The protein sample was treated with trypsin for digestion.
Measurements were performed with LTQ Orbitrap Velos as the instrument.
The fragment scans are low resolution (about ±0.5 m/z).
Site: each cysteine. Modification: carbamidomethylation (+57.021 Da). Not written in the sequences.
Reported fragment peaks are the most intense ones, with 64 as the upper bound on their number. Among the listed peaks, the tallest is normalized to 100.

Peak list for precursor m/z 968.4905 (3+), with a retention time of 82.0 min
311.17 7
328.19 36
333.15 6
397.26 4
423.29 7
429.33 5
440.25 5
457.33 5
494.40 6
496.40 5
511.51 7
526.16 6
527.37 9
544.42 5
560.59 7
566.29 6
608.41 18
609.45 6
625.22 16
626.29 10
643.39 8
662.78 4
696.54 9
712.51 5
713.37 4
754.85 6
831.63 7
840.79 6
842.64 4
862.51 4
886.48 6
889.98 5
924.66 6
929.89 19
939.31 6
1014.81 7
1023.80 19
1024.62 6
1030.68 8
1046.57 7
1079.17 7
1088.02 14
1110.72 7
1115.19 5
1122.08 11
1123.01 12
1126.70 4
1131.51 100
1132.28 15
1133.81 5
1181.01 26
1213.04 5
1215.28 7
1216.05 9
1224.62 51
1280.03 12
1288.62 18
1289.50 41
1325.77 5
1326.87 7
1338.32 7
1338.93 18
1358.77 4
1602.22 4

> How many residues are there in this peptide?
Residues: 25.

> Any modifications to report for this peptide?
No.

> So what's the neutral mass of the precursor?
A neutral mass of 2902.450 Da follows from (m/z − 1.00728) × 3.

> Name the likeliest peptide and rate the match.
NNVESVSQTSSSTFEYITQLKNIWK
ID confidence: near certain
Also possible: none in contention

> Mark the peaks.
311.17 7 b3-NH3
328.19 36 b3
333.15 6 y2
397.26 4 ?
423.29 7 ?
429.33 5 ?
440.25 5 b4-NH3
457.33 5 b4
494.40 6 ?
496.40 5 ?
511.51 7 ?
526.16 6 ?
527.37 9 b5-NH3
544.42 5 b5
560.59 7 ?
566.29 6 ?
608.41 18 ?
609.45 6 ?
625.22 16 b6-H2O
626.29 10 ?
643.39 8 b6
662.78 4 ?
696.54 9 ?
712.51 5 b7-H2O
713.37 4 ?
754.85 6 ?
831.63 7 ?
840.79 6 ?
842.64 4 y13++
862.51 4 ?
886.48 6 ?
889.98 5 ?
924.66 6 ?
929.89 19 y15++
939.31 6 ?
1014.81 7 ?
1023.80 19 y17++
1024.62 6 ?
1030.68 8 y8
1046.57 7 b10
1079.17 7 ?
1088.02 14 y18++
1110.72 7 ?
1115.19 5 ?
1122.08 11 y19-H2O++
1123.01 12 ?
1126.70 4 y9-NH3
1131.51 100 y19++
1132.28 15 ?
1133.81 5 ?
1181.01 26 y20++
1213.04 5 ?
1215.28 7 ?
1216.05 9 ?
1224.62 51 y21++
1280.03 12 y22-H2O++ or y22-NH3++
1288.62 18 y22++
1289.50 41 ?
1325.77 5 ?
1326.87 7 ?
1338.32 7 y23++
1338.93 18 ?
1358.77 4 ?
1602.22 4 ?

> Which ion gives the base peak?
The peak at m/z 1131.51 is assigned to y19++, which represents the last 19 residues (SQTSSSTFEYITQLKNIWK), charge 2+.

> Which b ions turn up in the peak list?
b3, b4, b5, b6 and b10.

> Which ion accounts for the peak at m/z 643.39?
The peak at m/z 643.39 belongs to b6, i.e. the first 6 residues (NNVESV), charge 1+.

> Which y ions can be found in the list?
y2, y8, y13, y15, y17, y18, y19, y20, y21, y22 and y23.